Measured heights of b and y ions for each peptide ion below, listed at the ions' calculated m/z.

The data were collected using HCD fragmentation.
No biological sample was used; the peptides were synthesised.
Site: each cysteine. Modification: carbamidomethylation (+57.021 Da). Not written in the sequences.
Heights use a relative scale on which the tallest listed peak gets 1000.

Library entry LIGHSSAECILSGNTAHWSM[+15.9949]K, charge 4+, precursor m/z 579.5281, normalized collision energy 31
147.113(150) [y1]  227.175(110) [b2]
294.148(40) [y2]  352.663(10) [y5^2+]
381.180(150) [y3]  398.203(100) [b8^2+]
421.256(60) [b4]  438.705(10) [y7^2+]
478.219(190) [b9^2+]  495.727(40) [y8^2+]
508.288(40) [b5]  524.237(270) [y9^2+]
534.761(40) [b10^2+]  567.260(160) [y4]
567.753(1000) [y10^2+]  595.320(70) [b6]
624.296(690) [y11^2+]  666.357(160) [b7]
680.838(150) [y12^2+]  704.318(160) [y5]
760.853(20) [y13^2+]  775.356(120) [y6]
795.400(400) [b8]  876.403(70) [y7]
947.925(20) [y17^2+]  955.430(450) [b9]
990.446(20) [y8]  1047.468(50) [y9]
1068.514(110) [b10]  1134.500(90) [y10]

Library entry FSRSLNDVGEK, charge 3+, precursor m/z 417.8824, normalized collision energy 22
147.113(99) [y1]  216.626(25) [y4^2+]
235.108(37) [b2]  274.140(25) [y5^2+]
276.155(25) [y2]  296.166(62) [b5^2+]
331.161(62) [y6^2+]  333.177(654) [y3]
353.188(99) [b6^2+]  391.209(25) [b3]
410.701(383) [b7^2+]  432.245(296) [y4]
460.235(37) [b8^2+]  478.241(25) [b4]
509.270(173) [y9^2+]  547.272(333) [y5]
552.786(1000) [y10^2+]  591.325(136) [b5]
661.315(185) [y6]  705.368(49) [b6]
820.395(185) [b7]

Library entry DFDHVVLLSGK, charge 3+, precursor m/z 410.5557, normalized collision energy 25
147.113(240) [y1]  202.629(100) [y4^2+]
204.134(320) [y2]  259.171(100) [y5^2+]
263.103(70) [b2]  291.166(1000) [y3]
307.632(60) [b5^2+]  357.166(30) [b6^2+]
404.250(880) [y4]  426.769(150) [y8^2+]
484.282(970) [y9^2+]  515.188(290) [b4]
517.334(670) [y5]  557.816(230) [y10^2+]
614.257(550) [b5]  616.403(320) [y6]
713.325(630) [b6]  715.471(250) [y7]
826.409(210) [b7]

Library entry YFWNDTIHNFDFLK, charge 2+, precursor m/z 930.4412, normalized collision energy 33
147.113(800) [y1]  260.197(500) [y2]
311.139(750) [b2]  407.265(540) [y3]
460.735(40) [y7^2+]  497.218(160) [b3]
517.277(20) [y8^2+]  522.292(230) [y4]
567.801(30) [y9^2+]  596.265(20) [b9^2+]
611.261(80) [b4]  625.314(70) [y10^2+]
669.361(260) [y5]  682.336(200) [y11^2+]
726.288(80) [b5]  727.312(130) [b11^2+]
775.375(630) [y12^2+]  783.404(590) [y6]
827.336(60) [b6]  848.910(200) [y13^2+]
857.388(20) [b13^2+]  920.462(1000) [y7]
940.420(50) [b7]  1033.547(280) [y8]
1077.479(110) [b8]  1134.594(330) [y9]
1191.522(70) [b9]  1249.621(330) [y10]
1338.590(40) [b10]  1363.664(520) [y11]
1453.617(150) [b11]  1549.743(260) [y12]
1600.686(90) [b12]  1696.812(20) [y13]
1713.770(30) [b13]

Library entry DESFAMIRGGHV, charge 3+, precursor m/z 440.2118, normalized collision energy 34
118.086(200) [y1]  245.077(875) [b2]
255.145(200) [y2]  263.148(25) [y5^2+]
312.167(25) [y3]  319.690(150) [y6^2+]
332.109(75) [b3]  369.188(125) [y4]
385.211(500) [y7^2+]  420.729(1000) [y8^2+]
494.263(425) [y9^2+]  525.289(175) [y5]
537.779(400) [y10^2+]  638.373(350) [y6]
769.414(450) [y7]  840.451(700) [y8]

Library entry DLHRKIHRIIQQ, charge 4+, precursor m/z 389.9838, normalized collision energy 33
147.076(828) [y1]  229.118(103) [b2]
261.643(52) [b4^2+]  300.844(17) [b7^3+]
325.690(172) [b5^2+]  352.877(1000) [b8^3+]
366.177(86) [b3]  382.232(259) [b6^2+]
390.572(741) [b9^3+]  428.267(862) [b10^3+]
450.762(121) [b7^2+]  470.953(914) [b11^3+]
522.278(69) [b4]  528.812(741) [b8^2+]
585.354(379) [b9^2+]  641.896(414) [b10^2+]
705.926(103) [b11^2+]  763.457(34) [b6]

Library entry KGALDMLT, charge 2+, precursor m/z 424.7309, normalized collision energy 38
120.066(1000) [y1]  186.124(40) [b2]
233.150(70) [y2]  257.161(140) [b3]
370.245(340) [b4]  485.272(720) [b5]
616.312(400) [b6]

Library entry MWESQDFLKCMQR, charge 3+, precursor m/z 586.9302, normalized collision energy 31
175.119(140) [y1]  303.178(30) [y2]
318.127(160) [b2]  361.675(40) [y5^2+]
434.218(40) [y3]  447.170(20) [b3]
491.752(90) [y7^2+]  549.265(30) [y8^2+]
594.249(270) [y4]  613.294(40) [y9^2+]
656.810(580) [y10^2+]  721.332(1000) [y11^2+]
722.344(390) [y5]  814.371(550) [y12^2+]
835.428(130) [y6]  982.496(70) [y7]
1097.523(90) [y8]  1225.582(20) [y9]
1312.614(30) [y10]

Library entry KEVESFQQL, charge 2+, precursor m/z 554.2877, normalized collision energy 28
132.102(290) [y1]  258.145(70) [b2]
260.160(410) [y2]  357.213(290) [b3]
360.682(70) [b6^2+]  388.219(50) [y3]
424.711(210) [b7^2+]  486.256(350) [b4]
488.740(140) [b8^2+]  535.287(20) [y4]
573.288(570) [b5]  622.320(20) [y5]
720.356(1000) [b6]  751.362(20) [y6]
848.415(930) [b7]  976.473(320) [b8]

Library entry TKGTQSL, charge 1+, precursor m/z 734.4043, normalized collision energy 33
132.102(240) [y1]  219.134(90) [y2]
230.150(1000) [b2]  287.171(300) [b3]
347.193(490) [y3]  388.219(520) [b4]
448.240(250) [y4]  505.262(380) [y5]
516.278(920) [b5]  603.310(720) [b6]
633.357(610) [y6]